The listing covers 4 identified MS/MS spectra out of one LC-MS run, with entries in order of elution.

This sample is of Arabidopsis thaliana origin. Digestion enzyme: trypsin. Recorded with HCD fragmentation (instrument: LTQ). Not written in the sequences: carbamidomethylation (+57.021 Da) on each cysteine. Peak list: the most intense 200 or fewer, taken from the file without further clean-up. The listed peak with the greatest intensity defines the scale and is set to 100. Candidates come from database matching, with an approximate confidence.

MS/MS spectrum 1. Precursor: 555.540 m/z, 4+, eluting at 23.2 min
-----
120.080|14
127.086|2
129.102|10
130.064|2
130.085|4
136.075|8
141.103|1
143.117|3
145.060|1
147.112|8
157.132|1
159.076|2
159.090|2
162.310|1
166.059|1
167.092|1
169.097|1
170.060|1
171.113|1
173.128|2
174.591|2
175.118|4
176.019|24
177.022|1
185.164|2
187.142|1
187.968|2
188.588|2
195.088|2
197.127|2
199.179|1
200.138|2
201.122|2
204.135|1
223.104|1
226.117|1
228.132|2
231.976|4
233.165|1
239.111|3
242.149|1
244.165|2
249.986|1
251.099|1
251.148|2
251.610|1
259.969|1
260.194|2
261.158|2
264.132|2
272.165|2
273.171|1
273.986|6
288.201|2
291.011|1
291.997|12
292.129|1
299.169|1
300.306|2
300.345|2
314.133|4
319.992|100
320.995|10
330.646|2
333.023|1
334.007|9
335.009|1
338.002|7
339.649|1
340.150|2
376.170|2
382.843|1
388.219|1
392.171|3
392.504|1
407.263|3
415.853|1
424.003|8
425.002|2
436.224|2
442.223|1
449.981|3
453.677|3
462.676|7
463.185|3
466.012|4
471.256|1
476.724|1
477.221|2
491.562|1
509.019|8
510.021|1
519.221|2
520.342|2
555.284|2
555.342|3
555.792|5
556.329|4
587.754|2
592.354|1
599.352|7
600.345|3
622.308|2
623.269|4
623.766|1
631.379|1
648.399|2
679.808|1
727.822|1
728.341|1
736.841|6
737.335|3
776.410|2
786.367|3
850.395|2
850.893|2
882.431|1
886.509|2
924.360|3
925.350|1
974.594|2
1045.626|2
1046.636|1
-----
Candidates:
1. HTHSGGTMDLHALNVQIFIK (prob. 99%)
Matched intensity: 25%; Bonds covered: 14 of 19; From protein: Coatomer subunit epsilon-1 (At1g30630, Q9SA78); Residues whose order the peaks leave open: H1-T2, S4-T7, M8-D9
Peak annotations: 120.080: F immonium, 129.102: y1-H2O, 130.085: y1-NH3, 147.112: y1, 188.588: b3++, 204.135: y3++, 223.104: b4-H2O++, 239.111: b2, 251.610: b5-H2O++, 260.194: y2, 299.169: internal ALN, 330.646: b7-H2O++, 339.649: b7++, 376.170: b3, 392.171: b11+++, 392.504: b11+++ iso1, 407.263: y3, 415.853: b12+++, 436.224: internal HALN, 453.677: b9-H2O++, 462.676: b9++, 491.562: b14+++, 519.221: b10++, 520.342: y4, 587.754: b11++, 623.269: b12++, 623.766: b12++ iso1, 631.379: y5-NH3, 648.399: y5, 679.808: b13++, 727.822: b14-H2O++, 736.841: b14++, 786.367: b15++, 850.395: b16++, 850.893: b16++ iso1, 924.360: b9, 974.594: y8, 1045.626: y9, 1046.636: y9 iso1

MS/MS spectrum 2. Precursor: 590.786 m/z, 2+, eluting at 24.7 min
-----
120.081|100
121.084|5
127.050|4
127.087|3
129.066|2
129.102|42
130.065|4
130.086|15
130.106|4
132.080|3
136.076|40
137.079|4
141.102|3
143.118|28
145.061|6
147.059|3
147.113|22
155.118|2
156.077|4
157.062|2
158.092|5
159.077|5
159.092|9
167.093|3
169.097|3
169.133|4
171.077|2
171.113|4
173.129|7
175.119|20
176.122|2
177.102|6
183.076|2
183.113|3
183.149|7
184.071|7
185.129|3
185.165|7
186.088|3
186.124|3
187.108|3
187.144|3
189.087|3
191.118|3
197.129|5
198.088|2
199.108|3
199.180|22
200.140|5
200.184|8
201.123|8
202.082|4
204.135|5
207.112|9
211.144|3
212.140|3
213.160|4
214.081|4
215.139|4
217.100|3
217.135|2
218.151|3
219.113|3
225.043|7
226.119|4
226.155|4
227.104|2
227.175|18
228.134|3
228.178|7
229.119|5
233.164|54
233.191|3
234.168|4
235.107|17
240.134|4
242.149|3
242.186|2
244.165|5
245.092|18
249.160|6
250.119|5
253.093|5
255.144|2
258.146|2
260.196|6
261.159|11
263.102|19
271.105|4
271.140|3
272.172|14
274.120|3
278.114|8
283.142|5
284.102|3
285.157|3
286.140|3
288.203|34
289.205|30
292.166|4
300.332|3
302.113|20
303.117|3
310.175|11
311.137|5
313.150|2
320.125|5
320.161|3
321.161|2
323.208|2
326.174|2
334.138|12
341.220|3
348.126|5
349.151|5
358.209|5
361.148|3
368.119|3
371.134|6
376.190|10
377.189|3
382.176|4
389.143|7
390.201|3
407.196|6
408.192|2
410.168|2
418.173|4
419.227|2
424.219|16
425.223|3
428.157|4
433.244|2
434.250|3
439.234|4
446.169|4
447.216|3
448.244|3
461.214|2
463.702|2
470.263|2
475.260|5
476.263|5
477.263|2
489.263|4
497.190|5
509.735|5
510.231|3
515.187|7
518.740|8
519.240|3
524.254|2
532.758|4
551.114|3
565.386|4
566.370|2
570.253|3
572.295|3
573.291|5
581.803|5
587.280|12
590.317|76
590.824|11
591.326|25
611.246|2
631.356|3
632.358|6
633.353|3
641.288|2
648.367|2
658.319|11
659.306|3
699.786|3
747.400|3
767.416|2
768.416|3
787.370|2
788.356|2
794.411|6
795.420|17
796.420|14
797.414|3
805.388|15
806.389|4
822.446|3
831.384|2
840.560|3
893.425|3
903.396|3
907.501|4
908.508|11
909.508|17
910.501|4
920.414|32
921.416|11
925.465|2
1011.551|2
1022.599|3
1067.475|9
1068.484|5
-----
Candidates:
1. LFDFAYNYK (prob. 99%)
Matched intensity: 34%; Bonds covered: 8 of 8; Residues whose order the peaks leave open: none
Peak annotations: 120.081: F immonium, 121.084: F immonium iso1, 129.102: y1-H2O, 130.086: y1-NH3, 130.106: y1-H2O iso1, 136.076: Y immonium, 137.079: Y immonium iso1, 147.113: y1, 233.164: a2, 234.168: a2 iso1, 261.159: b2, 292.166: y2-H2O, 310.175: y2, 334.138: internal DFA, 349.151: internal AYN, 376.190: b3, 377.189: b3 iso1, 382.176: internal FAY, 407.196: y3-NH3, 410.168: internal FDF, 424.219: y3, 425.223: y3 iso1, 570.253: y4-NH3, 587.280: y4, 641.288: y5-NH3, 658.319: y5, 788.356: y6-NH3, 805.388: y6, 806.389: y6 iso1, 903.396: y7-NH3, 920.414: y7, 921.416: y7 iso1, 1067.475: y8, 1068.484: y8 iso1

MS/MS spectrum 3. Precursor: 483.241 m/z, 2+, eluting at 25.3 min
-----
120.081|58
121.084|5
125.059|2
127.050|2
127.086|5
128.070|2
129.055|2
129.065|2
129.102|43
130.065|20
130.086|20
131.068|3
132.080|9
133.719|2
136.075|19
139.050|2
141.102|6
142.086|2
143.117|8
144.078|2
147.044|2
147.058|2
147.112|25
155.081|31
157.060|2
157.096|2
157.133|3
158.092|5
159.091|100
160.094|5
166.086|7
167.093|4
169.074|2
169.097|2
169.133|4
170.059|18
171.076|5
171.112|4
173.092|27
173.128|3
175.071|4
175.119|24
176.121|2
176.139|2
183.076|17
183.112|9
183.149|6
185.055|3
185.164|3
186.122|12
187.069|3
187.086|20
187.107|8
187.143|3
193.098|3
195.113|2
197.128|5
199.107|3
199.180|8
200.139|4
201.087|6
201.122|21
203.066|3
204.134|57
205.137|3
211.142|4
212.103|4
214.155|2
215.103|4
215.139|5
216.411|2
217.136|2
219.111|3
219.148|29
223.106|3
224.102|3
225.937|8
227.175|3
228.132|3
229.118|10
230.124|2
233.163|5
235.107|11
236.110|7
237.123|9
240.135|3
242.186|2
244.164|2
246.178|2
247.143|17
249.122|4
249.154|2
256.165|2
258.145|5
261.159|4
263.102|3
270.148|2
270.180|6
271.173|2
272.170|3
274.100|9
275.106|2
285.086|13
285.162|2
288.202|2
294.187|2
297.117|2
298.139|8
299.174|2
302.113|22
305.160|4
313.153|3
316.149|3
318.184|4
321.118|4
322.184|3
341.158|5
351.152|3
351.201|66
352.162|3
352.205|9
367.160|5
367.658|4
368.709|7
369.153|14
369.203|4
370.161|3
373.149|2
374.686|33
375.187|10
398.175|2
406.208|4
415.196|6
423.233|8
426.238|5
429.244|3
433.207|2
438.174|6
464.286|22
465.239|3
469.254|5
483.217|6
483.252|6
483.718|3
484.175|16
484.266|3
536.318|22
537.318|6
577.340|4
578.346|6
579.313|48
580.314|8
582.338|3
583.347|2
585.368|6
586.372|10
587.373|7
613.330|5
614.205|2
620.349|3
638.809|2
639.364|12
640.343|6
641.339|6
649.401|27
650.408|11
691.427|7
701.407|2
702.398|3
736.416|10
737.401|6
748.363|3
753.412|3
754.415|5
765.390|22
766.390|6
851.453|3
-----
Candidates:
1. EAWDIFGK (prob. 99%)
Matched intensity: 47%; Bonds covered: 6 of 7; Residues whose order the peaks leave open: E1-A2
Peak annotations: 120.081: F immonium, 121.084: F immonium iso1, 129.102: y1-H2O, 130.086: y1-NH3, 147.112: y1, 159.091: W immonium, 160.094: W immonium iso1, 173.092: a2, 183.076: b2-H2O, 186.122: y2-H2O, 187.107: y2-NH3, 201.087: b2, 201.122: internal DI-CO, 204.134: y2, 205.137: y2 iso1, 229.118: internal DI, 233.163: internal IF-CO, 261.159: internal IF, 302.113: internal WD, 351.201: y3, 352.205: y3 iso1, 369.153: b3-H2O, 373.149: internal AWD, 374.686: y6-NH3++, 375.187: y6-NH3++ iso1, 415.196: internal WDI, 433.207: internal DIFG, 464.286: y4, 579.313: y5, 580.314: y5 iso1, 748.363: y6-NH3, 765.390: y6, 766.390: y6 iso1

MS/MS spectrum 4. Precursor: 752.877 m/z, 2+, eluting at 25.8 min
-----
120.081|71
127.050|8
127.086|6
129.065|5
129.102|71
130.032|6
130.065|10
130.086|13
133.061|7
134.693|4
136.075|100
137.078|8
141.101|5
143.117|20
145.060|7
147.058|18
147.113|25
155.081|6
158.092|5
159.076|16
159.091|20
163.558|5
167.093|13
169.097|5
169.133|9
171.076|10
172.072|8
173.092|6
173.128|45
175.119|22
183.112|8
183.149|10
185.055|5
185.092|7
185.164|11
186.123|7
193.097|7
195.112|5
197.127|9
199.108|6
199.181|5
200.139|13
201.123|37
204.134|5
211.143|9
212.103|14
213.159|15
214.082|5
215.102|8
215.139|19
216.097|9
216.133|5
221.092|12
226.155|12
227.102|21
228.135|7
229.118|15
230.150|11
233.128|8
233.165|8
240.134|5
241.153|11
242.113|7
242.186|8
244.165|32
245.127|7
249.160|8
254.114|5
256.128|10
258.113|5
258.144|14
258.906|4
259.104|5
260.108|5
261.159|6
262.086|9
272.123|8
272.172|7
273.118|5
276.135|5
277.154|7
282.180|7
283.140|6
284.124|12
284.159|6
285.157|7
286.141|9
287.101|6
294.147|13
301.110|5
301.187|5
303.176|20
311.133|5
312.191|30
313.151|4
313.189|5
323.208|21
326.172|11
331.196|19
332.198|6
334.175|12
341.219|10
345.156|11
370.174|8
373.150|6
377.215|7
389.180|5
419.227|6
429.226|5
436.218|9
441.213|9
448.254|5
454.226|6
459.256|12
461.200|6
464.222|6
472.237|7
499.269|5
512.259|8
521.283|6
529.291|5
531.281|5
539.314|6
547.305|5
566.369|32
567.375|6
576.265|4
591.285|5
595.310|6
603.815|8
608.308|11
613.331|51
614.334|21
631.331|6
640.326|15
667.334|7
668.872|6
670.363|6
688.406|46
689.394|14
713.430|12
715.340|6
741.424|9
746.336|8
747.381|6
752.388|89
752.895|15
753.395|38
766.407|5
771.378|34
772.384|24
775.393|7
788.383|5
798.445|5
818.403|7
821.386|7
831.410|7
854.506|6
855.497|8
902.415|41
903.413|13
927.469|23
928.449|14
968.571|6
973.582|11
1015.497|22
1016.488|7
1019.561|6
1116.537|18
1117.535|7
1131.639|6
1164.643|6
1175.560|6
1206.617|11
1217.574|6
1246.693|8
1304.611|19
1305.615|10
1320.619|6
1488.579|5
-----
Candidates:
1. SLSTTLMYSFAQR (prob. 99%)
Matched intensity: 24%; Bonds covered: 10 of 12; Residues whose order the peaks leave open: S1-L2, F10-A11
Peak annotations: 120.081: F immonium, 136.075: Y immonium, 137.078: Y immonium iso1, 158.092: y1-NH3, 173.128: a2, 175.119: y1, 183.112: b2-H2O, 201.123: b2, 303.176: y2, 472.237: b5-H2O, 521.283: y4, 591.285: y5-NH3, 608.308: y5, 771.378: y6, 772.384: y6 iso1, 902.415: y7, 903.413: y7 iso1, 1015.497: y8, 1116.537: y9, 1117.535: y9 iso1, 1217.574: y10, 1304.611: y11, 1305.615: y11 iso1